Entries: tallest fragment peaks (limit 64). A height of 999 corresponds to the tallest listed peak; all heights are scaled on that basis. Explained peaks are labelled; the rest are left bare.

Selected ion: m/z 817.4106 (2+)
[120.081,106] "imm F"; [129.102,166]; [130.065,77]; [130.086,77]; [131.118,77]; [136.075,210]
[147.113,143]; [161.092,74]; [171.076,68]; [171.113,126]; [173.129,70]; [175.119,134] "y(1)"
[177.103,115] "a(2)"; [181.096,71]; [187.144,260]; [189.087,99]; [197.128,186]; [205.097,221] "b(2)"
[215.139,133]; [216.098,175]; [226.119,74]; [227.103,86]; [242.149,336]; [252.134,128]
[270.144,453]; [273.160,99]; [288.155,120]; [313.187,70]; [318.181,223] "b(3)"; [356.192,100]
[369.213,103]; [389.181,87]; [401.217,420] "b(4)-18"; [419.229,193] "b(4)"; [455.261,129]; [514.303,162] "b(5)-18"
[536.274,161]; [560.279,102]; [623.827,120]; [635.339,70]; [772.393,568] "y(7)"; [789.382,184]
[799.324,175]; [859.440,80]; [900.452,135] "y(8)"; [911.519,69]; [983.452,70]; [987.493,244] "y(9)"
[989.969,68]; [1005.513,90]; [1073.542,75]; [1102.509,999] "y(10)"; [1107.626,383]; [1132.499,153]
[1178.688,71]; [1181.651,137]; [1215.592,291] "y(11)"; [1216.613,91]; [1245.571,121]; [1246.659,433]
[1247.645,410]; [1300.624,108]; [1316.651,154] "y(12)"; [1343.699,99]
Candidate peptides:
1. GFLTIN[Deamidated]SQPSVNAER, probability 0.99
PTMs: deamidation on N6; Bonds covered: 8 of 14; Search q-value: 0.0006; Neutral mass: 1632.807 Da; Stretches of unproven order: G1-F2, P9-E14

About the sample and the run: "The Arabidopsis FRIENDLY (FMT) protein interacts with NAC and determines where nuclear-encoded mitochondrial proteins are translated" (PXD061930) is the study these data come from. Origin (species): Arabidopsis thaliana. The study asks which proteins are near the Arabidopsis FRIENDLY (FMT) protein during translation, using TurboID proximity labelling. Seedlings expressing Turbo-FMT or the Turbo-YFP control were labelled with biotin, with or without prior cycloheximide to block translation. Biotinylated proteins were purified and identified by LC-MS/MS. The sample: material: seedlings; time: 8 days growth, 6 h biotin labelling; medium: liquid medium; extract: streptavidin-purified biotinylated proteins, on-bead trypsin digest. Peptides were generated by digestion with trypsin. What were the spectra measured on? Q Exactive Plus.